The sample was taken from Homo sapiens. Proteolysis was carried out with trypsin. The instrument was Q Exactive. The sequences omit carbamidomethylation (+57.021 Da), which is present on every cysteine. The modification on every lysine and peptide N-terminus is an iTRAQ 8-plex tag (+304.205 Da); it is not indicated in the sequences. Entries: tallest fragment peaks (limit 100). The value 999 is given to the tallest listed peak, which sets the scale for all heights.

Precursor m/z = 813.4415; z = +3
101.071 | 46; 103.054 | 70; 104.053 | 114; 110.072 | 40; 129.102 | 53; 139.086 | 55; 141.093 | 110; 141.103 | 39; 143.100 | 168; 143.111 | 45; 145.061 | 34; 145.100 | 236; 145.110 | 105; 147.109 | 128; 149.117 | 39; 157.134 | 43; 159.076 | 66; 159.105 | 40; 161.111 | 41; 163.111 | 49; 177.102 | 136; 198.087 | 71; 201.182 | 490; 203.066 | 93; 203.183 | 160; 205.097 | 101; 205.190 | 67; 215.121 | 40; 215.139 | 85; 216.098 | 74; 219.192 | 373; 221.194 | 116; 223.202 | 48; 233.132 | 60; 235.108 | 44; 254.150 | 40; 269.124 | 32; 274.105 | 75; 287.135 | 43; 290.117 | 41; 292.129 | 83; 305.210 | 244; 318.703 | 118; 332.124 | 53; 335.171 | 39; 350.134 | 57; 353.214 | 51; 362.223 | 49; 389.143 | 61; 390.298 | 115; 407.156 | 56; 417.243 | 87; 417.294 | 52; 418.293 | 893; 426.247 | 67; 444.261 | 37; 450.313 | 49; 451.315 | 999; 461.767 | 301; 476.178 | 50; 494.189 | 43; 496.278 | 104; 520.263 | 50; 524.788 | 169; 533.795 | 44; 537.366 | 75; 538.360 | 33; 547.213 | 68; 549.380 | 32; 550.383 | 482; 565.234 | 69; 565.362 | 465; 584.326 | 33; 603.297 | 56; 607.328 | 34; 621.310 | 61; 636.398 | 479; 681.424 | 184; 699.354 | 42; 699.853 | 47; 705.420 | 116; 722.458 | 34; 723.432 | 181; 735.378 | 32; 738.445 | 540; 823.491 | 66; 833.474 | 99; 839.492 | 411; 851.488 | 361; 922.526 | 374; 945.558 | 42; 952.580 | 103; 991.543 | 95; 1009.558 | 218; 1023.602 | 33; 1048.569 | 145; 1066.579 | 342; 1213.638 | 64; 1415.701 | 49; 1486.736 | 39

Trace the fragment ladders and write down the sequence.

The neutral mass is 2437.303 Da for the 3+ precursor at m/z 813.4415.

Take water plus a proton (19.018) as the start and read the y series from the C-terminus:
y1 451.315: +432.297 = K(+304.21)
y2 550.383: +99.068 = V
y3 681.424: +131.041 = M
y4 738.445: +57.021 = G
y5 839.492: +101.047 = T
y6 952.580: +113.088 = L/I
y7 1023.602: +71.022 = A
From the last y ion up to MH+: 1414.71 = an unassigned stretch

Beginning at a proton (1.007), read the b ions from the N-terminus:
b1 418.293: +417.286 = L/I with the terminal +304.21
b2 565.362: +147.069 = F
b3 636.398: +71.036 = A
b4 723.432: +87.034 = S
b5 851.488: +128.056 = Q
b6 922.526: +71.038 = A
b7 1009.558: +87.032 = S
b8 1066.579: +57.021 = G
b9 1213.638: +147.059 = F
b11 1415.701: +202.063 = maybe A + M, or D + S; order not shown
b12 1486.736: +71.035 = A

Together the steps give LFASQASGF(202.063 Da)ALTGMVK, with each open stretch written as its mass. L stands for leucine or isoleucine, which have the same mass.

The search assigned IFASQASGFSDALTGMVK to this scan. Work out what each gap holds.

202.063: SD, 202.059 by calculation
Total: 2437.314 Da calculated, 2437.303 Da from the precursor.

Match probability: 0.99
What each peak is: y(1) (451.315); y(2) (550.383); y(3) (681.424); y(4) (738.445); y(5) (839.492); y(6) (952.580); y(7) (1023.602); b(1) (418.293); b(2) (565.362); b(3) (636.398); b(4) (723.432); b(5) (851.488); b(6) (922.526); b(7) (1009.558); b(8) (1066.579); b(9) (1213.638); b(11) (1415.701); b(12) (1486.736); b(4)-H2O (705.420); b(5)-H2O (833.474); b(7)-H2O (991.543); b(8)-H2O (1048.569); a(1) (390.298); a(2) (537.366); a(5) (823.491); SG internal (145.061); AS internal (159.076); GF-CO internal (177.102); SQ-H2O internal (198.087); SD internal (203.066); GF internal (205.097); LT internal (215.139); SQ internal (216.098); FS internal (235.108); ASQ-H2O internal (269.124); ASQ internal (287.135); TGM internal (290.117); SGF internal (292.129); FSD-H2O internal (332.124); FSD internal (350.134); GFSD internal (407.156); Imm-Q (101.071); Imm-M (104.053); whole tag (305.210)